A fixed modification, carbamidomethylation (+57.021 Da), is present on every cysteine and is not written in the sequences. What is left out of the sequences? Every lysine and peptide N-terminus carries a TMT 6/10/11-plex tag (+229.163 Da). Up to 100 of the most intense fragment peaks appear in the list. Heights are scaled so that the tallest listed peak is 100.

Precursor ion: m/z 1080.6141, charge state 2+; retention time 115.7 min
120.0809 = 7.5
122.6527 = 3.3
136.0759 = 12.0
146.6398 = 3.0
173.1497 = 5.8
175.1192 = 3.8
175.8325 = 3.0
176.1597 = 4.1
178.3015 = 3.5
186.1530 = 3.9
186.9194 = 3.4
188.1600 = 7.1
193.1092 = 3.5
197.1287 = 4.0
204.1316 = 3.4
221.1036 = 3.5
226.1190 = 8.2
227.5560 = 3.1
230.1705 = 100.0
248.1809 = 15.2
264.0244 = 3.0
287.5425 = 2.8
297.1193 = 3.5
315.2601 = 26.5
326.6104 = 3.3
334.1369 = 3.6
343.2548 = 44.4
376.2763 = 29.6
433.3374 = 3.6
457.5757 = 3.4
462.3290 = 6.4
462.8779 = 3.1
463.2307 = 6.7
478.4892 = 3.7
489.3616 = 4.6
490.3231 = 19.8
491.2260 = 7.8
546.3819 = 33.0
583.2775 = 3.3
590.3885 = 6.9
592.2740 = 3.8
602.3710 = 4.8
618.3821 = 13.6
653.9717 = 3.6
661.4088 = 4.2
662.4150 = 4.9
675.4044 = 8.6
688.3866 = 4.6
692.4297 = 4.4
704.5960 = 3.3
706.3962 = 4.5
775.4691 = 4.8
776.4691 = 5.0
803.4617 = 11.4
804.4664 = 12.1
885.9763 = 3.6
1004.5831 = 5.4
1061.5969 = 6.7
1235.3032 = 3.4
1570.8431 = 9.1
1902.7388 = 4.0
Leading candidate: LFQGQLSGLYYDGLK
Posterior probability: 0.99
Monoisotopic mass: 2159.2032 Da | Error: +4.8 ppm | Bonds covered: 9 of 14 | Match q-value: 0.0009 | Order taken from the database: L6-Y11
Fragment assignments: immonium F = 120.0809, immonium Y = 136.0759, intact tag = 230.1705, a1 = 315.2601, b1 = 343.2548, y1 = 376.2763, a2 = 462.3290, y2 = 489.3616, b2 = 490.3231, y3 = 546.3819, a3 = 590.3885, b3 = 618.3821, y4 = 661.4088, b4 = 675.4044, a5 = 775.4691, b5 = 803.4617

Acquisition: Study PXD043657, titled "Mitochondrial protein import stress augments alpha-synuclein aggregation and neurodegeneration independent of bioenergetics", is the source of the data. Sampled organism(s): Mus musculus. The sample: material: spinal cord, Triton X-100 insoluble fraction; extract: 0.5% Triton X-100 insoluble fraction. Cleaved with trypsin. The data come from Orbitrap Fusion Lumos.